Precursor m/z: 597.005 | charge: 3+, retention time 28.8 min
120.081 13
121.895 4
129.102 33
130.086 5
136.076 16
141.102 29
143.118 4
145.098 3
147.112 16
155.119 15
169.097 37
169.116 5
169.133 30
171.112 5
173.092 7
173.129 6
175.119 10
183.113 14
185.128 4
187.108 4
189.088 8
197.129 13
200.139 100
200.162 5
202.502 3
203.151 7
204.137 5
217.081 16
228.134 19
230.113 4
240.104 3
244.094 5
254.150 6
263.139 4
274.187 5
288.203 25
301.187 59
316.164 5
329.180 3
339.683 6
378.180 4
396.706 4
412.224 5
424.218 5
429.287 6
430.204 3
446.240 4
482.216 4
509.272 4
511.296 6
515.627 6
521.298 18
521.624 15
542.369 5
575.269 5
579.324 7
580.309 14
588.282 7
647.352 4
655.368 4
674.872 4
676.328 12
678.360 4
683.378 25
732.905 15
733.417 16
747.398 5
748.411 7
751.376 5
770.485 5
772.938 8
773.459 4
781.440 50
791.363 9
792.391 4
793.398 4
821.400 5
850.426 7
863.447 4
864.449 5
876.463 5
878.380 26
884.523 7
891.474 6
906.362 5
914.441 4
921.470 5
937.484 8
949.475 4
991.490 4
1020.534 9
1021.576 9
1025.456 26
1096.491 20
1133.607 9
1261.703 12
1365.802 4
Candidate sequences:
#1 NIPVGSTVHNVELKPGK (confidence 0.99)
Mods: none; Formula: C79H133N23O24; Share of listed intensity explained: 39%; Neutral mass: 1787.993 Da; Residues whose order the peaks leave open: N1-I2, G5-V8, V11-E12
Peak assignments: 147.112: y1, 204.137: y2, 301.187: y3, 429.287: y4, 542.369: y5, 770.485: y7, 884.523: y8, 1021.576: y9, 511.296: y9(2+), 683.378: y13(2+), 732.905: y14(2+), 781.440: y15(2+), 521.298: y15(3+), 228.134: b2, 129.102: y1-H2O, 130.086: y1-NH3, 187.108: y2-NH3, 674.872: y13-NH3(2+), 772.938: y15-NH3(2+), 200.139: a2, 254.150: internal-PVG

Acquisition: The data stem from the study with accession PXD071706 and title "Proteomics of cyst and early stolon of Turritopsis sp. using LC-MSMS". The protein sample was treated with trypsin for digestion. The spectra come from LTQ Orbitrap, and fragmentation was by HCD.